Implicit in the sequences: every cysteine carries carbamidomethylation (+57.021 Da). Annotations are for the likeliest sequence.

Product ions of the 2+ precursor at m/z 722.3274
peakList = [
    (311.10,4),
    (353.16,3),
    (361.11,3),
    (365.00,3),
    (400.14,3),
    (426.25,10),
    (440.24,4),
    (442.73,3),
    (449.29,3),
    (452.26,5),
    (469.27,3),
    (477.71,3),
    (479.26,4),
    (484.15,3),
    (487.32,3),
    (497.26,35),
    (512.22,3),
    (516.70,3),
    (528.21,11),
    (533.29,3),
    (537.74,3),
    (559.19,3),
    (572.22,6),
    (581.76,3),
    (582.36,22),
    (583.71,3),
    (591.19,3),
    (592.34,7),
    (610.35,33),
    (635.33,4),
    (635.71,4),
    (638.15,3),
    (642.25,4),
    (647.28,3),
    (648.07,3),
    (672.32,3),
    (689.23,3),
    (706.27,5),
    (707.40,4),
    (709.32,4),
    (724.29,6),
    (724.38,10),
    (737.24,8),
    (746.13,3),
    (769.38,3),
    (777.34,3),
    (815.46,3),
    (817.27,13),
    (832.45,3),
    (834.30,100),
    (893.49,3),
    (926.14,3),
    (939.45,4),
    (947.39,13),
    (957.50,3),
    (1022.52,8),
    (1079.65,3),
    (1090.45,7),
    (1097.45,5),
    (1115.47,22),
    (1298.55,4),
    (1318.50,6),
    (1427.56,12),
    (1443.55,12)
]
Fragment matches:
  737.24 y5+
  834.30 y6+
  947.39 y7+
  1115.47 y9+
  497.26 b6+
  610.35 b7+
  707.40 b8+
  893.49 b9+
  1022.52 b10+
  817.27 y6-NH3+
  1097.45 y9-H2O+
  479.26 b6-H2O+
  592.34 b7-H2O+
  469.27 a6+
  582.36 a7+
  528.21 int. PWED
Rank 1: ASGIPALPWEDCQ, probability 0.99
Mods: only the fixed ones; Calculated monoisotopic mass: 1442.6500 Da; Matched intensity: 59%; Bond coverage: 6 of 12; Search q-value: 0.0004; Order not shown by the fragments: A1-I4, P5-A6, D11-Q13

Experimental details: The proteins had been digested by trypsin. The experiment used timsTOF Pro as its mass spectrometer.